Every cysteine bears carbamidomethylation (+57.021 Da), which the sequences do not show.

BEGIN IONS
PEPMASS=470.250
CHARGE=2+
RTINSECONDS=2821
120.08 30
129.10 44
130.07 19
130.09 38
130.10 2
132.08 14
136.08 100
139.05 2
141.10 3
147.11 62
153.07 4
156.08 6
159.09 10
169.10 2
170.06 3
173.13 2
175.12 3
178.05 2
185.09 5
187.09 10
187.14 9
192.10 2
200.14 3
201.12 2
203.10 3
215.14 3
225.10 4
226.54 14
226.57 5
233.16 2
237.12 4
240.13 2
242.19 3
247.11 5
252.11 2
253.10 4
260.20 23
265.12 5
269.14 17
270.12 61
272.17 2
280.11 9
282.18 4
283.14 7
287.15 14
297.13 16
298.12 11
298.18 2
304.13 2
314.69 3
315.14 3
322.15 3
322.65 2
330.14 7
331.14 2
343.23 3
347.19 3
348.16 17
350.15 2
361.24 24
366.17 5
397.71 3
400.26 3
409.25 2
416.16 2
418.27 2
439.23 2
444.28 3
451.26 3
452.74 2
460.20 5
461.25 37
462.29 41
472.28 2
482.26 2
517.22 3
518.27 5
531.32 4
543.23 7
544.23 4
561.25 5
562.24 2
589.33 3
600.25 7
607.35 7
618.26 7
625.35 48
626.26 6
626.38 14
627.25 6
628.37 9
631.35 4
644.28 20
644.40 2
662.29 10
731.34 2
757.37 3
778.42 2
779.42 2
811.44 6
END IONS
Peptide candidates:
#1 QWYTTIK: confident
Mods: none
Formula: C45H66N10O12
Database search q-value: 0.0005
Protein match: Large ribosomal subunit protein bL21 (rplU, H9U9R0)
Protein positions: 92-98
Taxon: Fervidobacterium pennivorans
Order not shown by the fragments: none
Peak identities:
129.10 → y1-H2O
130.09 → y1-NH3
136.08 → immonium Y
147.11 → y1
159.09 → immonium W
185.09 → int TT-H2O
187.14 → int TI-CO
203.10 → int TT
215.14 → int TI
237.12 → int YT-CO
242.19 → y2-H2O
247.11 → int YT-H2O
260.20 → y2
265.12 → int YT
287.15 → a2
297.13 → b2-H2O
298.12 → b2-NH3
315.14 → b2
322.15 → int WY-CO
343.23 → y3-H2O
348.16 → int YTT-H2O
350.15 → int WY
361.24 → y3
366.17 → int YTT
397.71 → y6-NH3²⁺
444.28 → y4-H2O
460.20 → b3-H2O
461.25 → p-H2O²⁺
462.29 → y4
561.25 → b4-H2O
607.35 → y5-H2O
625.35 → y5
662.29 → b5-H2O
811.44 → y6

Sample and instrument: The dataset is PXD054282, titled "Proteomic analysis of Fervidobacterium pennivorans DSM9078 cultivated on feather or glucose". Biological source: Fervidobacterium pennivorans DSM 9078. Proteins were extracted by bead-beating, briefly run into SDS-PAGE as a single band, alkylated and digested with trypsin. Peptides were analysed on an Orbitrap Exploris 480 in data-dependent mode and quantified by spectral counting. Conditions of this sample: strain: DSM 9078; genome: CP003260. Enzymatic digestion was performed using trypsin. Recorded on Orbitrap Exploris 480.